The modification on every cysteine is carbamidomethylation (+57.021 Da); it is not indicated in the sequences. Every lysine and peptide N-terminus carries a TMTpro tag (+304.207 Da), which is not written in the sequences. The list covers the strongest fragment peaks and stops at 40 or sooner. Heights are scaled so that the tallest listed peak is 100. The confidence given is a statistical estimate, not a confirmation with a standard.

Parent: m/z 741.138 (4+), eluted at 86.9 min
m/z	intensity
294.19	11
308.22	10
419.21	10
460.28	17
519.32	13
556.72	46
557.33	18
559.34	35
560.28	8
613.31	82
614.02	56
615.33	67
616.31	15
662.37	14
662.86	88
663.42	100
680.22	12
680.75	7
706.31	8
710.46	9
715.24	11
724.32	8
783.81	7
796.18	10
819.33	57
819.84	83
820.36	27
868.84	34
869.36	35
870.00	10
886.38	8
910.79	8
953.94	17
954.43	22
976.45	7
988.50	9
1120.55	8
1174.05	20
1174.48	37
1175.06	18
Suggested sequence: NPVPLTEGLVYDPAASGGCTVVEVGR, very likely
Modified residues: only the fixed ones
Formula: C123[13C]7H210N32[15N]2O42S
Calculated mass: 2960.5238 Da
Matched intensity: 35%
Bond coverage: 11 of 25
Assignments:
y16(2+): 819.84
b3: 615.33
y23(2+): 1174.48
y5: 559.34
y17(2+): 869.36
y19(2+): 954.43
y4: 460.28
b3 13C: 616.31
y14(2+): 680.22
b1: 419.21
b3(2+): 308.22
y5 13C: 560.28
y11: 1120.55
b14(2+): 886.38
y9: 976.45

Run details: The sample was taken from Streptomyces formicae. Sample conditions: material: whole-cell biomass; medium: SFM agar; time: 5 days growth. Proteolysis was carried out with trypsin. Data were collected with CID fragmentation on Orbitrap Eclipse. MS2 resolution: low (0.5 m/z tolerance).